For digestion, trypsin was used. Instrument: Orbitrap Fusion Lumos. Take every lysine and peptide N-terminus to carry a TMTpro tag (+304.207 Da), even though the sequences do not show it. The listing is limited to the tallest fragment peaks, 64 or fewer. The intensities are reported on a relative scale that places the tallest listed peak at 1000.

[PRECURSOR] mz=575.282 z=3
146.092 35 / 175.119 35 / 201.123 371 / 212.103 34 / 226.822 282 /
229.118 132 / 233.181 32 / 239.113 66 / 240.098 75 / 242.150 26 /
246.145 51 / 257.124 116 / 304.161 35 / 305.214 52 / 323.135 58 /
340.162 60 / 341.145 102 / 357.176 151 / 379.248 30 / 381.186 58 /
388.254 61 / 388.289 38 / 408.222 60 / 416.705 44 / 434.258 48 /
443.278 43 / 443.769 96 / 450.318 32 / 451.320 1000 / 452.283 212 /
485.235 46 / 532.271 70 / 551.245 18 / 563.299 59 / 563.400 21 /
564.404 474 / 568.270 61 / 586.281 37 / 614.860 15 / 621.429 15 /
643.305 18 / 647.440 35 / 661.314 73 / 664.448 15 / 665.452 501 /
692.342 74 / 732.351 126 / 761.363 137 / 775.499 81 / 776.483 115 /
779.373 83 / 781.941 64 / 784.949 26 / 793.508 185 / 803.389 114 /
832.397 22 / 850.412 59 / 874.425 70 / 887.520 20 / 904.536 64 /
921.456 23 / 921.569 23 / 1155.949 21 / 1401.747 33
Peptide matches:
1) EEESAAAAEVEER [almost certain]
Mods: only the fixed ones | Share of listed intensity explained: 18% | Bonds covered: 11 of 12 | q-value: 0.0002 | Precursor neutral mass: 1722.824 Da | Order not fixed by the main ion series: V10-E11
Fragment ions: 175.119 y1 | 304.161 y2 | 532.271 y4 | 661.314 y5 | 732.351 y6 | 803.389 y7 | 874.425 y8 | 434.258 b1 | 563.299 b2 | 692.342 b3 | 779.373 b4 | 850.412 b5 | 921.456 b6 | 643.305 y5-H2O | 761.363 b4-H2O | 832.397 b5-H2O | 305.214 tag ion